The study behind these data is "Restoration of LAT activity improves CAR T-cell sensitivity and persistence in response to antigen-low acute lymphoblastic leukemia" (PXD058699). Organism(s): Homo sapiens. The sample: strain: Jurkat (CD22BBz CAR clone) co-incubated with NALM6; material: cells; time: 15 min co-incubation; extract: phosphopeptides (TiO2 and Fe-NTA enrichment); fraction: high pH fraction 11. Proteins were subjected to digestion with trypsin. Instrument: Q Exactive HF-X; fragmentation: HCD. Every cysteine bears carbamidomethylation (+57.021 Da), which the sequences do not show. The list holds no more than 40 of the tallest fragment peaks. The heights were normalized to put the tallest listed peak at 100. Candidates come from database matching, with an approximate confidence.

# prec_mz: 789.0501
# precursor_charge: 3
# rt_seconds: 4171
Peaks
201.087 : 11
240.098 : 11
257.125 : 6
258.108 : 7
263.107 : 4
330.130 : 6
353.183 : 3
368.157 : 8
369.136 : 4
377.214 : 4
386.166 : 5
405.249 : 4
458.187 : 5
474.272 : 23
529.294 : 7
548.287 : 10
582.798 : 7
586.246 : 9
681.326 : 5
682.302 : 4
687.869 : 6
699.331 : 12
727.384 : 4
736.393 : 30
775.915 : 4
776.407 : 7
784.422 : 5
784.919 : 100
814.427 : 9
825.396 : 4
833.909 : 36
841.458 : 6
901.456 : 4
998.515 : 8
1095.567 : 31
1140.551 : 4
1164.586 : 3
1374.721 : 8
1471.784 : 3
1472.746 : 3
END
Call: AEEQQLPPPLS[Phospho]PPSPSTPNHR[Label:13C(6)], probability 0.99
Modifications: phosphorylation on S11 and a heavy SILAC label on R21
Elemental formula: C93[13C]6H156N29O36P
Mass error: +3.3 ppm
Cleavages seen: 10 of 20
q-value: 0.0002
Taxon: Homo sapiens
Precursor neutral mass: 2364.128 Da
Order taken from the database: A1-E2, P7-S11, P15-T17, P18-R21
Marked peaks: b(2) 201.087; int EQ-H2O 240.098; int QQ 257.125; int EQ 258.108; b(3) 330.130; int EQQ-H2O 368.157; int EQQ 386.166; int LPPP 405.249; b(4) 458.187; y(4) 529.294; y(10)++ 548.287; y(11)-H3PO4++ 582.798; b(5) 586.246; b(6)-H2O 681.326; b(6)-NH3 682.302; y(13)-H3PO4++ 687.869; b(6) 699.331; y(14)-H3PO4++ 736.393; y(15)-H3PO4++ 784.919; y(7) 814.427; y(15)-NH3++ 825.396; y(15)++ 833.909; y(16)-H3PO4++ 841.458; y(8) 901.456; y(9) 998.515; y(10) 1095.567; y(11)-H3PO4 1164.586; y(13)-H3PO4 1374.721; y(14)-H3PO4 1471.784